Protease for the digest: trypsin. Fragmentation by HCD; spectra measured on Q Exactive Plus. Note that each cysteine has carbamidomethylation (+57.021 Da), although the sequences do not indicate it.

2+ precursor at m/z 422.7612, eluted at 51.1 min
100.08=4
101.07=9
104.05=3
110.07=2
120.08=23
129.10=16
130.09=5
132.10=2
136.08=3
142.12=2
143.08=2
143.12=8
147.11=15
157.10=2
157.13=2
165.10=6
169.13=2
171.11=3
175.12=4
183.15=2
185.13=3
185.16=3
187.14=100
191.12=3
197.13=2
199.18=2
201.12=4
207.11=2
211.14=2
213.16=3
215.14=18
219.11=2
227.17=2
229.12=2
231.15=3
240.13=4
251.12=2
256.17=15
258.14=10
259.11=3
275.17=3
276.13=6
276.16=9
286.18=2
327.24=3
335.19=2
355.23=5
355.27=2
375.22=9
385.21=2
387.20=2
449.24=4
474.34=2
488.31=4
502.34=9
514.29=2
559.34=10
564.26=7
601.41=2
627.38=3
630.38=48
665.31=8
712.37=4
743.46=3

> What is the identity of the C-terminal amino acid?
It is lysine (K).

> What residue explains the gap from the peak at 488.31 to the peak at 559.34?
A difference of 71.03 is observed; it matches alanine (A), residue mass 71.04.

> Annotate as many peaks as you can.
ion	m/z
y1+ +K	147.11
y2+ +E	276.16
y3+ +V	375.22
y4+ +L	488.31
y5+ +A	559.34
y6+ +A	630.38
y7+ +L	743.46
b2+ +TL	215.14
b3+ +A	286.18
y1-H2O+	129.10
y1-NH3+	130.09
y2-H2O+	258.14
b2-H2O+	197.13
a2+	187.14
internal AA	143.08
internal LA-CO	157.13
internal LA	185.13
internal LV-CO	185.16
internal VE-CO	201.12
internal LV	213.16
internal VE	229.12
internal LAA	256.17
internal AALV	355.23

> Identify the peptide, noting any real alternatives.
TLAALVEK [confident, 99%]

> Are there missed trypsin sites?
It has none.

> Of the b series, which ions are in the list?
b2 and b3.